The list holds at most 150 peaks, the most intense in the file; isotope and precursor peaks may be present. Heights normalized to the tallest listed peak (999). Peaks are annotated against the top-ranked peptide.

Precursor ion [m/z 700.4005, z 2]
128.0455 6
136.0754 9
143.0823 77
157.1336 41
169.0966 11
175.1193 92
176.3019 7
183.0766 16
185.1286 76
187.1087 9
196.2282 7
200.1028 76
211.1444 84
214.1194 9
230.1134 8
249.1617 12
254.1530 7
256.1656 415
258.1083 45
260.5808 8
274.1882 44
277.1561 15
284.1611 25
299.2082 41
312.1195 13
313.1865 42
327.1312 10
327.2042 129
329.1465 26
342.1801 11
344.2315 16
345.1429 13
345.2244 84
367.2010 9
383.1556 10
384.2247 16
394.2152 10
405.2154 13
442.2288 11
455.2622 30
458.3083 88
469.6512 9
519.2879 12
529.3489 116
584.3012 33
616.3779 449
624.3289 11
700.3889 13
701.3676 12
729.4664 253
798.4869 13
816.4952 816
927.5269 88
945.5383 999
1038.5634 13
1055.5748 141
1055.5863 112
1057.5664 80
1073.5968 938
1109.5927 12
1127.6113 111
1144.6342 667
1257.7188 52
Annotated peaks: y1 = 175.1193; y2 = 274.1882; y3 = 345.2244; y4 = 458.3083; y5 = 529.3489; y6 = 616.3779; y7 = 729.4664; y8 = 816.4952; y9 = 945.5383; y10 = 1073.5968; y11 = 1144.6342; y12 = 1257.7188; b2 = 143.0823; b3 = 256.1656; b4 = 327.2042; b5 = 455.2622; b6 = 584.3012; b11 = 1055.5748; y8-H2O = 798.4869; y9-H2O = 927.5269; y10-H2O = 1055.5863; y11-NH3 = 1127.6113; b12-NH3 = 1109.5927; a4 = 299.2082; internal AL-CO = 157.1336; internal AL = 185.1286; internal AQ = 200.1028; internal QE-CO = 230.1134; internal QE = 258.1083; internal LAQ = 313.1865; internal QES-H2O = 327.1312; internal AQE = 329.1465; internal QES = 345.1429; internal ALAQ = 384.2247; internal LAQE = 442.2288
First choice: AALAQESLSALAVR 0.99
Error: +2.4 ppm; Matched intensity: 93%; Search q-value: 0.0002; From protein: Prolactin regulatory element-binding protein (LOC113501550, A0A7E5WDP1); Taxon: Trichoplusia ni; Measured neutral mass: 1398.786 Da; Residues whose order the peaks leave open: none

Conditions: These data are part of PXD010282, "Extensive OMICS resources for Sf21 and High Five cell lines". Organisms in this study: Spodoptera frugiperda and Trichoplusia ni. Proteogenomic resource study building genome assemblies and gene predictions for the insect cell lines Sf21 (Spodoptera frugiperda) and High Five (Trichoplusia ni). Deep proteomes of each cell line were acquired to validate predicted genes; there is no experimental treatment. Conditions of this sample: strain: High Five; material: cells; extract: tryptic peptides, high pH reversed-phase prefractionated; method: MaxQuant Andromeda peak list, HCD FTMS. For digestion, trypsin was used. The peak lists were processed by MaxQuant, which moves fragments of known charge to their 1+ m/z.